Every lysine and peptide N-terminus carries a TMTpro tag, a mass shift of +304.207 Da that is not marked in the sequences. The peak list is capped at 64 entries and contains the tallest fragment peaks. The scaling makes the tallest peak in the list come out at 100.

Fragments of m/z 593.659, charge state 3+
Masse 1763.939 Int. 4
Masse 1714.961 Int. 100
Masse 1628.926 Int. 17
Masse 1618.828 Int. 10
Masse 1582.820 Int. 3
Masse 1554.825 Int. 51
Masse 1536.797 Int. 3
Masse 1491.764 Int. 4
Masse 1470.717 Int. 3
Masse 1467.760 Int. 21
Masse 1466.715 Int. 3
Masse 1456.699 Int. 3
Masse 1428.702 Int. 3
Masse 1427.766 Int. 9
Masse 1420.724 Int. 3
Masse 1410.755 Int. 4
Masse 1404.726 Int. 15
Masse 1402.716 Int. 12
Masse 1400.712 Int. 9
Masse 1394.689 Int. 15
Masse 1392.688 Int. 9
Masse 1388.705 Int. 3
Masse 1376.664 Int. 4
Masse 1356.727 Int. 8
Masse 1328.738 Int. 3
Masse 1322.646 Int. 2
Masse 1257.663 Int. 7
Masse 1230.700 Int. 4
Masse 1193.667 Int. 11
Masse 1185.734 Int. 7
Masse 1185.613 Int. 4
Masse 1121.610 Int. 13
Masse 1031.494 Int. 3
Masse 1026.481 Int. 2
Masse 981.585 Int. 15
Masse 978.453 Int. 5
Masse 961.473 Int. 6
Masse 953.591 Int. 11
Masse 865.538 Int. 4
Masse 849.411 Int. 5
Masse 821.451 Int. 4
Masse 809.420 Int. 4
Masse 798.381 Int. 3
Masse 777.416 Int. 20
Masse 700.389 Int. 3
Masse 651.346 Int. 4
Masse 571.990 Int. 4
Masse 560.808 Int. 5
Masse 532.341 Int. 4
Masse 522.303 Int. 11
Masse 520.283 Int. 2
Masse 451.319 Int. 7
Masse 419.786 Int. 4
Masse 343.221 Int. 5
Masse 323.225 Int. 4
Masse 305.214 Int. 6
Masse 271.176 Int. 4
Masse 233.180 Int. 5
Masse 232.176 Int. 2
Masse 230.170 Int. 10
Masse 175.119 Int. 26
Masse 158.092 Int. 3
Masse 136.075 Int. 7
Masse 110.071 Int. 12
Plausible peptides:
  KEDM[Oxidation]EYALR (prob. 99%)
Modifications: oxidation on M4; Formula: C65[13C]14H129N15[15N]4O24S; Calculated mass: 1777.9530 Da; Backbone bonds with an ion: 6 of 8; Protein: Serine/arginine-rich splicing factor 9 (Srsf9, Q9D0B0); Residues: 156-164; Observed mass: 1777.955 Da; Order taken from the database: K1-D3
Assignments: 175.119 is y1 | 522.303 is y4 | 651.346 is y5 | 798.381 is y6 | 981.585 is b3 | 1257.663 is b5 | 1420.724 is b6 | 1491.764 is b7 | 158.092 is y1-NH3 | 271.176 is y2-NH3 | 849.411 is y7-CH4SO | 978.453 is y8-CH4SO | 1193.667 is b5-CH4SO | 1356.727 is b6-CH4SO | 1402.716 is b6-H2O | 1427.766 is b7-CH4SO | 953.591 is a3 | 136.075 is imm(Y) | 305.214 is whole tag

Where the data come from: Organism: Mus musculus. Recorded for this sample: strain: C57BL/6J; genotype: wild type; mixed in run: ages 6, 15, 24 and 30 months. Protein cleavage by trypsin. Spectrometer: Orbitrap Fusion Lumos.